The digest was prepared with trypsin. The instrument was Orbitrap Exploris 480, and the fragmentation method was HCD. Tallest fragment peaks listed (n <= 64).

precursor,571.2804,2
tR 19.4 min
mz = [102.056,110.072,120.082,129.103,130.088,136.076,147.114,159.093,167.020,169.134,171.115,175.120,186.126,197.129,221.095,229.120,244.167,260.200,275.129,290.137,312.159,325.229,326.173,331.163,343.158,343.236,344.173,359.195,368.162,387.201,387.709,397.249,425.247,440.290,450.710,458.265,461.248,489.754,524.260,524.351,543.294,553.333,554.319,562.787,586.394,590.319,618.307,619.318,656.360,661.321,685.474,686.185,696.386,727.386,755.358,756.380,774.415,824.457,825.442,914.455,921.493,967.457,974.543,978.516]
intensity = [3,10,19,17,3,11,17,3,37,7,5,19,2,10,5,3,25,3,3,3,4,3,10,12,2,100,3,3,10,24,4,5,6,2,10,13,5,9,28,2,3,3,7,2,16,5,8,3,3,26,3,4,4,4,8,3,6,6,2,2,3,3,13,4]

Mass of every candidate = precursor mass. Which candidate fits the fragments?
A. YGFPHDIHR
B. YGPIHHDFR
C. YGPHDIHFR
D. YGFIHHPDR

D, YGFIHHPDR. Matched b and y ion counts: 7 for A, 4 for B, 4 for C and 13 for D.

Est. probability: 90%
Fragment assignments: 110.072 [immonium H]; 120.082 [immonium F]; 136.076 [immonium Y]; 175.120 [y1]; 221.095 [b2]; 331.163 [y5 2+]; 368.162 [b3]; 387.201 [y3]; 387.709 [y6 2+]; 461.248 [y7 2+]; 489.754 [y8 2+]; 524.260 [y4]; 618.307 [b5]; 661.321 [y5]; 755.358 [b6]; 756.380 [y6-H2O]; 774.415 [y6]; 967.457 [b8]